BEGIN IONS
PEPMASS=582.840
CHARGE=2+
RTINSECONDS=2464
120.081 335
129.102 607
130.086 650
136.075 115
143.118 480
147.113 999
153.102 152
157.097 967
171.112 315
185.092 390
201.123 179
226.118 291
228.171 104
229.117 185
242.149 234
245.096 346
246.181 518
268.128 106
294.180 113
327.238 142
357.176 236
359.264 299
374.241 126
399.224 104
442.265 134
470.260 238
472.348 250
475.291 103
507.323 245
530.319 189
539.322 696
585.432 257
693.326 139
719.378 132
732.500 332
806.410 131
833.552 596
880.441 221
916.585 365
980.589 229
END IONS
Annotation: {"Imm-F": 120.081, "y1-H2O": 129.102, "y1-NH3": 130.086, "y1": 147.113, "a2": 157.097, "b2": 185.092, "y2-H2O": 228.171, "internal-PM[+15.9949]": 245.096, "y2": 246.181, "b3-CH4SO": 268.128, "y3": 359.264, "internal-FLL": 374.241, "y4": 472.348, "internal-TFLL": 475.291, "y9-CH4SO²⁺": 507.323, "y9-H2O²⁺": 530.319, "y9²⁺": 539.322, "y5": 585.432, "b6": 693.326, "internal-PM[+15.9949]TFLL": 719.378, "y6": 732.500, "b7": 806.410, "y7": 833.552, "y8-CH4SO": 916.585, "y8": 980.589}
Shortlist:
* SPM[+15.9949]TFLLLVK, probability 0.99
Modifications: oxidation on M3; Formula: C55H93N11O14S; Matched intensity: 74%; Cleavages seen: 9 of 9; Protein match: Cadherin-related family member 5 (CDHR5, Q9HBB8); Protein's organism: Homo sapiens; Observed mass: 1163.665 Da

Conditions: The origin of the sample is Homo sapiens. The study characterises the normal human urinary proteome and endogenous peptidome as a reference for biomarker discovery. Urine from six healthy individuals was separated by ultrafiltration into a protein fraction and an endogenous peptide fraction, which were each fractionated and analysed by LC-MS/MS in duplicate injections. Ions fragmented via HCD.